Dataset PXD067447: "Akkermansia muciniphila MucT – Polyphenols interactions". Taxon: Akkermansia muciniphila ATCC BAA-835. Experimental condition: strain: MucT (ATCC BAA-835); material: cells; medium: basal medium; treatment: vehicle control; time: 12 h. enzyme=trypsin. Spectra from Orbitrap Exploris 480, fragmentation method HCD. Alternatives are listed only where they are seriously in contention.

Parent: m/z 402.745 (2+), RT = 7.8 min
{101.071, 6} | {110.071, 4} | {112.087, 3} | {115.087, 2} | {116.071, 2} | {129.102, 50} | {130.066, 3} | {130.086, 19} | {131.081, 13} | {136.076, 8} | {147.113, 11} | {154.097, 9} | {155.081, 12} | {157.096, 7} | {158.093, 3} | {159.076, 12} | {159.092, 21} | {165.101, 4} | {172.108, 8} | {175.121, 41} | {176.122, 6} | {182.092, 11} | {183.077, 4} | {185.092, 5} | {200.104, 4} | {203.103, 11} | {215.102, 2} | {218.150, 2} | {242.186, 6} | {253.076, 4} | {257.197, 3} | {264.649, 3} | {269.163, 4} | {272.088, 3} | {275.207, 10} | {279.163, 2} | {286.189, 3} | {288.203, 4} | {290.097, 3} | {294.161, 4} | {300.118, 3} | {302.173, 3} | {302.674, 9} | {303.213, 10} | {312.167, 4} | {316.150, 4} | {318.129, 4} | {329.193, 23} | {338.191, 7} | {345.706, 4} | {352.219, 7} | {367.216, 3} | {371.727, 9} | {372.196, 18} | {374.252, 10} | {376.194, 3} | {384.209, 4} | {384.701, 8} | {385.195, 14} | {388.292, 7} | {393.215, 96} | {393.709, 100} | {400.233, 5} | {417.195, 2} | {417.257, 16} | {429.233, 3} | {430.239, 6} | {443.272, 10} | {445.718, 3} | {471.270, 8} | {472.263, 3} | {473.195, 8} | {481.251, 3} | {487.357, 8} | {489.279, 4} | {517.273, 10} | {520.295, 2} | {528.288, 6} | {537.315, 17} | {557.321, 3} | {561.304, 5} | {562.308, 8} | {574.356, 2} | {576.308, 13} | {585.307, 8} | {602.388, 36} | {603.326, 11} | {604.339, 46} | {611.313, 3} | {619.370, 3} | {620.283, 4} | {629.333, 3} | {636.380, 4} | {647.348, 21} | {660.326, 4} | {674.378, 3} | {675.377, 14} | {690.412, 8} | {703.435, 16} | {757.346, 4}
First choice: TTDVLKK
Certainty: 90%
Cleavages seen: 6 of 6; Observed mass: 803.475 Da
Peaks accounted for: y1 147.113 | y2 275.207 | y3 388.292 | y4 487.357 | y5 602.388 | y6 703.435 | y6^2 352.219 | b2 203.103 | b3 318.129 | b4 417.195 | y1-18 129.102 | y1-17 130.086 | y2-18 257.197 | b2-18 185.092 | b3-18 300.118
Apparently also in the isolation window: RTGGVGGCSTPGR, charge 3, m/z 402.20; its peaks: y3 329.193 | b4 372.196 | y4 430.239 | b5 471.270 | y5 517.273 | b6 528.288 | b7 585.307 | y6 620.283